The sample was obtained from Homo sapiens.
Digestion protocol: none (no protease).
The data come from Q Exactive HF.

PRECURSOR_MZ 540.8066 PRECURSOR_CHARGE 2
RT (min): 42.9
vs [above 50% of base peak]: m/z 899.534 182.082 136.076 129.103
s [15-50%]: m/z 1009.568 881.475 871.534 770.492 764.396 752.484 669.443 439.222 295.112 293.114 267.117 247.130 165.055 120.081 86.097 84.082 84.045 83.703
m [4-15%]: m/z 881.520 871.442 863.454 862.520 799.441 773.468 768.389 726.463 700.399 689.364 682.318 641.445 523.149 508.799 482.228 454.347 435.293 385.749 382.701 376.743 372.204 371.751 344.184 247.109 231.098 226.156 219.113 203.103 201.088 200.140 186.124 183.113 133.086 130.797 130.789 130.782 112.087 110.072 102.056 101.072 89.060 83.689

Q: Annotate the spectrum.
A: 84.045 imm. E-18, 84.082 imm. K-17, 86.097 imm. L/I, 102.056 imm. E, 112.087 imm. R-17, 136.076 imm. Y, 182.082 y1, 183.113 b2-17, 200.140 b2, 203.103 internal TE-28, 231.098 internal TE, 293.114 y2-18, 344.184 internal LTE, 376.743 b7-18^2, 385.749 b7^2, 641.445 a6, 669.443 b6, 752.484 b7-18, 768.389 y6, 770.492 b7, 871.534 a8, 881.475 y7, 881.520 b8-18, 899.534 b8, 1009.568 y8

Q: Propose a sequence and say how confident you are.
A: AKIRSLTEY (99%)

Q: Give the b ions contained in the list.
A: b2, b6, b7 and b8.

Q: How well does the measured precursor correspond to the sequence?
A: Error +1.1 ppm vs. calculated m/z 540.8060.